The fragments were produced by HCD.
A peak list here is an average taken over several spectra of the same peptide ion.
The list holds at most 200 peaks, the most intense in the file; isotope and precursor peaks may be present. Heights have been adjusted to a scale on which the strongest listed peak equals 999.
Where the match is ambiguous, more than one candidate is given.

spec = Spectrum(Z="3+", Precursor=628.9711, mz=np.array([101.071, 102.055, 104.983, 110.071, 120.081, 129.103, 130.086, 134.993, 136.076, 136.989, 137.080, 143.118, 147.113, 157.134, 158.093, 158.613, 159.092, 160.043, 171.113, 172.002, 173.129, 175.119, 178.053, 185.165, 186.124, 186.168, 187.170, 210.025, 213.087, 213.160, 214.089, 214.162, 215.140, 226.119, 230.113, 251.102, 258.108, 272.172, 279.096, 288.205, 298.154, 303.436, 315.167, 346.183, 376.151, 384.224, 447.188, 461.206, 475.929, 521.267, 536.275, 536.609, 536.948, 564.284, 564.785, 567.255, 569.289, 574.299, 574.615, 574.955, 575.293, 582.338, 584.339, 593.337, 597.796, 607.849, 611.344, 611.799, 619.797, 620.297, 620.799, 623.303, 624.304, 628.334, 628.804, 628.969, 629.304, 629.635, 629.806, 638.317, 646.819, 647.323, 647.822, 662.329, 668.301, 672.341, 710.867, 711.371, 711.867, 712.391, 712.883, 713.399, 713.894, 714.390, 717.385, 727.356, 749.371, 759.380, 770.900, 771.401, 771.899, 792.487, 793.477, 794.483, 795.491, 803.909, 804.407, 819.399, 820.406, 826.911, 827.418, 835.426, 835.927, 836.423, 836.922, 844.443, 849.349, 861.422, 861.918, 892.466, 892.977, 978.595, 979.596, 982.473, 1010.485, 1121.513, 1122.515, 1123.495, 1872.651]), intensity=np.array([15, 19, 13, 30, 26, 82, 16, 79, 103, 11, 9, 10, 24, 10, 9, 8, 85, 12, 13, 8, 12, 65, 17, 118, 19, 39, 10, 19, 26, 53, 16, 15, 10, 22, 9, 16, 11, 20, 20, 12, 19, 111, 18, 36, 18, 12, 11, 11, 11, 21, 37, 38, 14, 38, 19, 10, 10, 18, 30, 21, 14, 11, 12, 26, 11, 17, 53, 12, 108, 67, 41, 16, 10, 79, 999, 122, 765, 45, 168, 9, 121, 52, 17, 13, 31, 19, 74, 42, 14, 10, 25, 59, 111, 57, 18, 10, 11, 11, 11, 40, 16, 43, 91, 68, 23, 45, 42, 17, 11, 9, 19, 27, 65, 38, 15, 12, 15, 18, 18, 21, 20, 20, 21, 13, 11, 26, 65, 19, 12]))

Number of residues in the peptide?
The peptide has 15 residues.

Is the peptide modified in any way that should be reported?
No, nothing to report.

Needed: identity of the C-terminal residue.
R (arginine).

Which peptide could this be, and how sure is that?
YDWKAFRQTDLDGNR (firm, 99%)

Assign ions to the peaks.
101.071: imm Q
120.081: imm F
136.076: imm Y
137.080: imm Y isotope
158.093: y1-NH3
159.092: imm W
175.119: y1
251.102: a2
279.096: b2
346.183: y3
461.206: y4
536.275: y13+++
536.609: y13+++ isotope
536.948: y13+++ 2nd isotope
574.299: y5
574.615: y14+++
574.955: y14+++ isotope
575.293: y14+++ 2nd isotope
623.303: precursor-NH3+++
628.969: precursor+++
638.317: y11-NH3++
646.819: y11++
647.323: y11++ isotope
647.822: y11++ 2nd isotope
710.867: y12++
711.371: y12++ isotope
711.867: y12++ 2nd isotope
803.909: y13++
804.407: y13++ isotope
861.422: y14++
861.918: y14++ isotope